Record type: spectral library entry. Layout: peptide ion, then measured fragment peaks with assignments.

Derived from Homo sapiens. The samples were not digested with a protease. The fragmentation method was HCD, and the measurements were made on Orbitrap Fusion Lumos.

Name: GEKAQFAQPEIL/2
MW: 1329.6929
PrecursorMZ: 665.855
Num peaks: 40
110.071 11
120.081 47 immonium F
129.102 83
130.050 21
136.076 18
147.077 19
173.092 21
187.144 33
199.108 31
215.139 13
227.103 100
233.165 46
245.186 37 y2+
260.197 14
261.159 14
284.124 11
300.155 12
340.187 37 int PEI
386.205 11 b4+
430.718 11 b8++
446.262 23
471.282 51 y4+
514.262 22 b5+
633.350 24
657.333 18
661.335 18 b6+
674.365 23
680.362 65
732.367 34 b7+
793.442 11
804.410 14
842.419 14 b8-H2O+
843.401 23 b8-NH3+
860.427 91 b8+
940.511 18
941.515 21
971.425 13
1006.497 11
1070.497 30
1086.519 65 b10+
Reliability: 0.99

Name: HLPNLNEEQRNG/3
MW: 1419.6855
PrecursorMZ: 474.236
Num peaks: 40
110.071 21 immonium H
120.081 16
129.102 39
136.062 6
136.076 7
166.086 10
171.113 6
199.108 6
201.087 6
212.103 12 int PN
223.155 36 a2+
231.097 8
241.082 6
251.150 100 b2+
265.658 16
314.166 6
325.186 9 int LPN
346.184 21 y3+
439.231 8 int PNLN
456.206 14
457.217 22 y4-NH3+
462.246 91 b4+
468.936 11
469.268 21
547.339 8 a5+
575.330 29 b5+
585.273 9 y5-H2O+
603.284 49 y5+
689.371 12 b6+
696.309 6
714.317 16 y6-H2O+
715.305 7 y6-NH3+
732.327 47 y6+
742.312 6
801.387 5 b7-NH3+
811.338 7
812.321 8
829.345 11 y7-NH3+
846.371 24 y7+
857.337 7
Reliability: 0.99